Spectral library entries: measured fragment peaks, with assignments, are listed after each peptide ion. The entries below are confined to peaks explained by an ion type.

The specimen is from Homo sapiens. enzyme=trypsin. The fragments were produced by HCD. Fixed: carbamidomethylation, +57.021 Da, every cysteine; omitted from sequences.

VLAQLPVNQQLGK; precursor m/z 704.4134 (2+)
129.102  0.18 <y1-H2O>
130.085  0.06 <y1-NH3>
147.113  0.11 <y1>
185.163  0.32 <a2>
204.134  0.06 <y2>
213.158  0.45 <b2>
284.194  0.10 <b3>
299.170  0.03 <internal QLG>
311.171  0.05 <internal PVN>
313.184  0.27 <internal LAQ>
317.217  0.04 <y3>
371.163  0.06 <internal NQQ>
384.259  0.04 <a4>
412.251  0.16 <b4>
426.269  0.05 <internal LAQL>
428.249  0.03 <y4-NH3>
439.226  0.08 <internal PVNQ>
442.248  0.12 <y8^2+>
445.275  0.04 <y4>
484.250  0.06 <internal NQQL>
497.340  0.03 <a5>
525.336  0.03 <b5>
556.306  0.04 <y5-NH3>
567.283  0.19 <internal PVNQQ>
573.329  0.06 <y5>
680.366  0.16 <internal PVNQQL>
687.371  0.18 <y6>
786.439  0.06 <y7>
866.466  0.08 <y8-NH3>
883.490  1.00 <y8>
996.573  0.21 <y9>
1107.600  0.04 <y10-NH3>
1124.624  0.03 <y10>
1195.675  0.11 <y11>
Match probability: 90%

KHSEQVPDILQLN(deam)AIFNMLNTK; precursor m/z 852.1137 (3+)
110.071  0.14 <immonium H>
120.081  0.17 <immonium F>
129.102  0.21 <y1-H2O>
147.112  0.09 <y1>
185.091  0.12 <internal PD-CO>
197.128  0.10 <internal VP>
199.180  0.08 <internal IL-CO>
201.123  0.08 <internal DI-CO>
213.086  0.92 <internal PD>
225.097  0.07 <internal HS>
227.174  0.08 <internal IL>
228.133  0.07 <internal QV>
229.117  0.10 <internal DI>
242.149  0.34 <internal LQ>
248.158  0.10 <y2>
262.117  0.09 <internal FN>
266.160  0.15 <b2>
300.155  0.14 <internal LN(deam)A>
326.169  0.72 <internal PDI>
344.191  0.10 <y3-H2O>
345.137  0.09 <internal SEQ>
345.176  0.11 <y3-NH3>
355.233  0.10 <internal ILQ>
362.203  0.35 <y3>
375.201  0.07 <internal IFN>
393.157  0.08 <internal FNM>
439.254  0.25 <internal PDIL>
444.206  0.07 <internal SEQV>
461.223  0.26 <b8^2+>
475.285  0.27 <y4>
517.764  0.38 <b9^2+>
565.302  0.07 <b10-H2O^2+>
567.310  0.29 <internal PDILQ>
574.305  0.30 <b10^2+>
592.284  0.07 <b5-H2O>
606.326  0.22 <y5>
610.289  0.16 <b5>
629.829  0.10 <b11-NH3^2+>
638.335  0.34 <b11^2+>
680.390  0.14 <internal PDILQL>
691.349  0.25 <b6-H2O>
692.340  0.22 <b6-NH3>
694.878  0.22 <b12^2+>
703.339  0.07 <y6-NH3>
709.360  0.87 <b6>
720.368  0.31 <y6>
850.414  0.06 <y7-NH3>
867.435  0.77 <y7>
921.439  0.31 <b8>
980.524  0.50 <y8>
1016.511  0.08 <b9-H2O>
1017.497  0.09 <b9-NH3>
1034.521  0.65 <b9>
1051.554  0.34 <y9>
1147.603  0.32 <b10>
1166.582  1.00 <y10>
1279.666  0.31 <y11>
Match probability: 99%

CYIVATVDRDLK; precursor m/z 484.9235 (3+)
129.102  0.61 <y1-H2O>
130.086  0.32 <y1-NH3>
133.043  0.23 <a1>
136.076  0.57 <immonium Y>
143.118  0.11 <internal VA-CO>
145.097  0.02 <internal AT-CO>
147.113  0.59 <y1>
155.082  0.02 <internal AT-H2O>
171.113  0.09 <internal VA>
173.092  0.05 <internal AT>
173.129  0.10 <internal TV-CO>
185.165  0.38 <internal IV-CO>
201.124  0.16 <internal TV>
213.159  0.19 <internal IV>
229.118  0.02 <internal DL>
242.187  0.05 <y2-H2O>
249.160  0.16 <internal YI-CO>
260.197  0.55 <y2>
266.163  0.03 <y4^2+>
277.155  0.11 <internal YI>
296.106  1.00 <a2>
306.090  0.02 <b2-H2O>
324.101  0.29 <b2>
423.738  0.07 <y7^2+>
437.184  0.13 <b3>
459.258  0.18 <y8^2+>
508.792  0.22 <y9^2+>
531.325  0.08 <y4>
565.335  0.20 <y10^2+>
644.827  0.04 <b11-H2O^2+>
646.355  0.12 <y5>
745.425  0.10 <y6>
789.406  0.05 <b7-H2O>
846.468  0.19 <y7>
917.505  0.40 <y8>
1016.582  0.09 <y9>
Match probability: 99%

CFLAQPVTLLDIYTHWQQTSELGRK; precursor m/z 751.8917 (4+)
215.139  0.08 <internal TL>
229.118  0.03 <internal LD>
239.114  0.02 <internal TH>
261.160  0.02 <internal FL>
280.111  0.59 <a2>
280.165  0.16 <internal PVT-H2O>
298.176  0.15 <internal PVT>
308.106  0.46 <b2>
313.187  0.07 <internal LAQ>
342.202  0.05 <internal LLD>
360.235  0.06 <y3>
393.196  0.04 <a3>
411.261  0.05 <internal PVTL>
421.190  0.50 <b3>
443.251  0.06 <internal TLLD>
464.233  0.02 <a4>
473.320  0.10 <y4>
492.228  0.23 <b4>
524.344  0.03 <internal PVTLL>
592.291  0.05 <a5>
602.276  0.05 <b5-H2O>
602.362  0.06 <y5>
603.258  0.06 <b5-NH3>
616.823  0.04 <y10^2+>
620.286  0.65 <b5>
639.371  0.09 <internal PVTLLD>
659.006  0.03 <y16^3+>
685.352  0.14 <y11^2+>
689.396  0.11 <y6>
717.339  0.08 <b6>
730.384  0.03 <y18^3+>
735.876  0.17 <y12^2+>
790.442  0.15 <y7>
795.758  0.23 <y20^3+>
808.404  0.02 <y13-H2O^2+>
808.901  0.03 <y13-NH3^2+>
817.409  0.36 <y13^2+>
864.947  0.02 <y14-H2O^2+>
865.444  0.04 <y14-NH3^2+>
873.951  0.35 <y14^2+>
899.446  0.14 <b8-H2O>
917.456  0.12 <b8>
918.496  0.11 <y8>
922.459  0.05 <y15-H2O^2+>
922.956  0.09 <y15-NH3^2+>
931.463  0.91 <y15^2+>
979.002  0.04 <y16-H2O^2+>
979.499  0.07 <y16-NH3^2+>
988.006  0.69 <y16^2+>
1012.531  0.03 <b9-H2O>
1030.540  0.08 <b9>
1035.543  0.02 <y17-H2O^2+>
1036.042  0.04 <y17-NH3^2+>
1044.548  0.35 <y17^2+>
1046.560  0.18 <y9>
1086.067  0.08 <y18-H2O^2+>
1095.071  1.00 <y18^2+>
1144.606  0.11 <y19^2+>
1184.128  0.04 <y20-H2O^2+>
1193.132  0.48 <y20^2+>
1232.639  0.23 <y10>
1248.652  0.03 <y21-NH3^2+>
1258.654  0.03 <b11>
1369.699  0.12 <y11>
1470.746  0.08 <y12>
1633.809  0.05 <y13>
Match probability: 99%

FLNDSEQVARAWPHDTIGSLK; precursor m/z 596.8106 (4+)
101.072  0.04 <immonium Q>
102.056  0.07 <immonium E>
110.072  0.08 <immonium H>
120.081  1.00 <immonium F>
129.103  0.17 <y1-H2O>
130.087  0.14 <y1-NH3>
143.118  0.03 <internal VA-CO>
147.113  0.20 <y1>
159.092  0.16 <immonium W>
171.113  0.03 <internal VA>
173.129  0.04 <internal SL-CO>
183.113  0.04 <internal SL-H2O>
197.129  0.02 <internal TI-H2O>
199.072  0.01 <internal SE-H2O>
201.123  0.04 <internal SL>
202.084  0.04 <internal ND-CO>
215.139  0.01 <internal TI>
217.082  0.02 <internal SE>
228.135  0.03 <internal LN>
230.078  0.08 <internal ND>
233.166  0.55 <a2>
235.120  0.03 <internal PH>
253.094  0.01 <internal HD>
258.146  0.02 <internal IGS>
260.198  0.06 <y2>
261.160  0.11 <b2>
317.111  0.01 <internal NDS>
343.162  0.01 <internal LND>
404.253  0.05 <y4>
435.738  0.04 <y8^2+>
484.266  0.11 <y9^2+>
560.301  0.01 <y15^3+>
607.308  0.01 <b11-H2O^2+>
618.385  0.06 <y6>
632.333  0.09 <y17^3+>
670.674  0.07 <y18^3+>
690.877  0.01 <y12^2+>
708.690  0.17 <y19^3+>
726.396  0.07 <y13^2+>
733.411  0.09 <y7>
746.380  0.03 <y20^3+>
775.927  0.06 <y14^2+>
831.437  0.02 <y15-NH3^2+>
839.956  0.06 <y15^2+>
870.469  0.04 <y8>
904.479  0.06 <y16^2+>
938.982  0.01 <y17-H2O^2+>
947.996  0.10 <y17^2+>
967.522  0.11 <y9>
1005.509  0.06 <y18^2+>
1010.489  0.03 <b18-H2O^2+>
1062.527  0.01 <y19^2+>
Match probability: 99%